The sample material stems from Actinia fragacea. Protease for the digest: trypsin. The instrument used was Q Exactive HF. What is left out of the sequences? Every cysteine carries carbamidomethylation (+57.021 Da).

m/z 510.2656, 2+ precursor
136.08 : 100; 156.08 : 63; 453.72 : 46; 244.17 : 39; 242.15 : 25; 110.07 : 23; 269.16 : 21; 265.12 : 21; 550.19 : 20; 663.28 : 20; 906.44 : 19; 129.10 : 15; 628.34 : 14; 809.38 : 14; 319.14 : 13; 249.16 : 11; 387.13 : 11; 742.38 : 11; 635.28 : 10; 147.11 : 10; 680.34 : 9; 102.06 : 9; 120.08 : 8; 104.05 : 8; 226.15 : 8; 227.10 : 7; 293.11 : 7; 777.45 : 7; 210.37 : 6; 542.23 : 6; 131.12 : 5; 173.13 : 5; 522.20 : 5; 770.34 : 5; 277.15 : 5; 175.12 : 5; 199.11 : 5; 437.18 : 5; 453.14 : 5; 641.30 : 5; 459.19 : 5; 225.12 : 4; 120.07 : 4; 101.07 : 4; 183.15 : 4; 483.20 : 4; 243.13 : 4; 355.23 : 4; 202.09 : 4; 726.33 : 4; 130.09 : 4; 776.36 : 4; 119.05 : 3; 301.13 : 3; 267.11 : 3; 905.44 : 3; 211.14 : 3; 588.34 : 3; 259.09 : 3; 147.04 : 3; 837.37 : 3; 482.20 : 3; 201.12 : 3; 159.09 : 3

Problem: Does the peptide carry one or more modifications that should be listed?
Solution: None to report.

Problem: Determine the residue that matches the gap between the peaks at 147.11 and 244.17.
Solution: The spacing comes out at 97.06. That corresponds to proline (P), residue mass 97.05.

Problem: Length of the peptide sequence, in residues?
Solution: It has 8 residues.

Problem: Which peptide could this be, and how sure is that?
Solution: IPECYIPK
Confidence: 99%

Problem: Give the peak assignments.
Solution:
mz,ion
102.06,E immonium
129.10,y1-H2O
130.09,y1-NH3
136.08,Y immonium
147.11,y1
183.15,a2
211.14,b2
226.15,y2-H2O
244.17,y2
387.13,internal PEC
437.18,internal CYI
453.14,internal ECY
453.72,y7(2+)
482.20,b4-H2O
550.19,internal PECY
635.28,a5
663.28,b5
680.34,y5
776.36,b6
809.38,y6
906.44,y7